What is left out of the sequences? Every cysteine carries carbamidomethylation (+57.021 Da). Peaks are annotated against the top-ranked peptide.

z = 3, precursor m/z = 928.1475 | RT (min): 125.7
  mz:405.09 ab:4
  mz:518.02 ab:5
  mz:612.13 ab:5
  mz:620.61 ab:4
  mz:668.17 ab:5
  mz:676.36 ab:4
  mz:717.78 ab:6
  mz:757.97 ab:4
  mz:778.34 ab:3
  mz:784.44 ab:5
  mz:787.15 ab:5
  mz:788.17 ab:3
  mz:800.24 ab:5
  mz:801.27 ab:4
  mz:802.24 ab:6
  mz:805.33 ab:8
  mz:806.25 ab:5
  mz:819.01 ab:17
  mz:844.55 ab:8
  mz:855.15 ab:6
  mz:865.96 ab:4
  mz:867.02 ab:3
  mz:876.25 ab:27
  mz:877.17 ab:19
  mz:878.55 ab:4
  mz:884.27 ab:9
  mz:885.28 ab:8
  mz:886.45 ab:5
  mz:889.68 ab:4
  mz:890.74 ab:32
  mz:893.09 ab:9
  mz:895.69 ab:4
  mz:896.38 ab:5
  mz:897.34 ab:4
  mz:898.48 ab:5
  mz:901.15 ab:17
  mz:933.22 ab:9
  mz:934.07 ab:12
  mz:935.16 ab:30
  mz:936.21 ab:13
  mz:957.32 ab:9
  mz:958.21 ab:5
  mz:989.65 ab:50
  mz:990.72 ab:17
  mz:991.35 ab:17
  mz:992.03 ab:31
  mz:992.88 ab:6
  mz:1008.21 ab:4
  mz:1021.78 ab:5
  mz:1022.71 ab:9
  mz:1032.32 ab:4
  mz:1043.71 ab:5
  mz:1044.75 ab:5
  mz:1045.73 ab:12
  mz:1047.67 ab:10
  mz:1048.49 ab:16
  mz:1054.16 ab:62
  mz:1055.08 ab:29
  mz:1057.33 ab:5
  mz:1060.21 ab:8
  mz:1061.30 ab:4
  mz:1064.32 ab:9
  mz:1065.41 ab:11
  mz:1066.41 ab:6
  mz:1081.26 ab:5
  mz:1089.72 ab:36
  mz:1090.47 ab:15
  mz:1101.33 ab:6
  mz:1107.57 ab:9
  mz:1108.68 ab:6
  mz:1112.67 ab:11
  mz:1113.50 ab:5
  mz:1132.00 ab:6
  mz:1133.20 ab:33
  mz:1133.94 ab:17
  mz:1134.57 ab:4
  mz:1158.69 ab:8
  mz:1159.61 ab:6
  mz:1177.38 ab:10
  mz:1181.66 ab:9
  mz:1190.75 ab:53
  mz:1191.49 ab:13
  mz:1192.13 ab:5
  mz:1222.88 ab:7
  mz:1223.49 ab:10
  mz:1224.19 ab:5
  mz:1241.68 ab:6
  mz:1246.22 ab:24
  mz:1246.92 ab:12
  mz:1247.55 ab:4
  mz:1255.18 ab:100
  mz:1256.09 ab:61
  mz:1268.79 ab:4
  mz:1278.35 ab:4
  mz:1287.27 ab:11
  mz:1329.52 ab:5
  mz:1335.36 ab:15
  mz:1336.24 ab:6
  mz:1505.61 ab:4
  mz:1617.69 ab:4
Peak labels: 1255.18 [y22++], 1054.16 [y18++], 1190.75 [y21++], 989.65 [y17++], 1089.72 [y19++ or y9-H2O], 1133.20 [y20++], 890.74 [y23+++], 1246.22 [y22-H2O++], 819.01 [y14++], 1335.36 [y23++], 1107.57 [y9], 933.22 [y16++], 1181.66 [y21-H2O++], 805.33 [b7], 1222.88 [y10], 1108.68 [y9 M+1], 806.25 [b7 M+1], 676.36 [b6]
Putative IDs:
* ICEDSAEILDSDVLDR[Label:13C(6)]PLNIM[Oxidation]IPK[Label:2H(4)] [0.99]
Modified residues: a heavy SILAC label on R16, oxidation on M21 and a SILAC label on K24
Chemical formula: C112[13C]6H194[2H]4N30O42S2
Calculated mass: 2781.4174 Da
Precursor mass error: +1.2 ppm
Share of listed intensity explained: 39%
Bonds covered: 10 of 23
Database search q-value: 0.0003
Source protein: Transportin-1 (TNPO1, Q92973)
Protein's organism: Homo sapiens
Observed mass: 2781.421 Da
Order not fixed by the main ion series: S5-A6, L9-D10, S11-L14, R16-K24

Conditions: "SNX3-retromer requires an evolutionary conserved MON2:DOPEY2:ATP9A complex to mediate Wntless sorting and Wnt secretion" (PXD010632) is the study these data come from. Sample species: Homo sapiens. Sample conditions: strain: RPE-1; material: cell lysate; extract: GFP nanotrap immunoprecipitation; silac channels: GFP (light), GFP-SNX3 (medium), GFP-SNX12 (heavy). Proteins were cut into peptides with trypsin. Fragmentation was carried out by CID, with LTQ Orbitrap Velos as the instrument. Expect fragment mass errors of up to 0.5 m/z.